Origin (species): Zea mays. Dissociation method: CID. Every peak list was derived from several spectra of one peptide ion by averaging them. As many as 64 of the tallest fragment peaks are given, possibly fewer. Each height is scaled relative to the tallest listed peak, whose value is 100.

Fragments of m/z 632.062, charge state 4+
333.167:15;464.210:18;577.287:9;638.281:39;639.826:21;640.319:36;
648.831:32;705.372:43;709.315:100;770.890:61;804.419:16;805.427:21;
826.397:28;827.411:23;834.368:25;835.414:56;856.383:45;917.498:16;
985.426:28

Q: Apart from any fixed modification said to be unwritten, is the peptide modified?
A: The answer is no.

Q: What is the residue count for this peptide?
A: Residue count: 22.

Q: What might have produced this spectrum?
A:
1) NIHSADAFEMIQNHLNLIMGEK, probability 99%

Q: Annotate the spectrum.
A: b7 = 709.315 | y13(2+) = 770.890 | y14(2+) = 835.414 | b8 = 856.383 | y12(2+) = 705.372 | b6 = 638.281 | y11-NH3(2+) = 640.319 | y11(2+) = 648.831 | b9 = 985.426 | y14-H2O(2+) = 826.397 | y11-H2O(2+) = 639.826 | y4 = 464.210 | y8 = 917.498 | y7 = 804.419 | y3 = 333.167 | y5 = 577.287